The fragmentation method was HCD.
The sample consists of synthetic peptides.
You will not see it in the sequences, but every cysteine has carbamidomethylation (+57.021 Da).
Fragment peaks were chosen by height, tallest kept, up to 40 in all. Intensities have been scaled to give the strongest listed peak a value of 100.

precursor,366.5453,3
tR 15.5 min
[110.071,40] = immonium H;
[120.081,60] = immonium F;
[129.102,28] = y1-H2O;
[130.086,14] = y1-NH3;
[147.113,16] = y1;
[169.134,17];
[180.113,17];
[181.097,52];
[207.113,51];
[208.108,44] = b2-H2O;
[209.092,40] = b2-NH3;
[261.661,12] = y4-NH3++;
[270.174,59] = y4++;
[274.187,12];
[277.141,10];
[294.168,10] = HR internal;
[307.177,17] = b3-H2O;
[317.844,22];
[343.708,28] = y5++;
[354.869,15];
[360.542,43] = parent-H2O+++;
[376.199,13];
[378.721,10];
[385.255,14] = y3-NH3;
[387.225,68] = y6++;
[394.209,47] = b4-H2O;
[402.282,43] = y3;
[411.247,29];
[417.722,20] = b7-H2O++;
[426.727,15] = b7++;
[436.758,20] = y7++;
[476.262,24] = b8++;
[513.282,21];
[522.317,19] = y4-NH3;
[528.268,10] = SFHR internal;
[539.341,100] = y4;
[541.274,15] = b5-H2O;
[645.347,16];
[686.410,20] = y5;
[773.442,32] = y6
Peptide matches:
1. QPVSFHRVK [0.99]
PTMs: none
Formula: C50H80N16O12
Precursor mass error: -0.1 ppm
Share of listed intensity explained: 75%
Precursor neutral mass: 1096.614 Da
Order not fixed by the main ion series: Q1-P2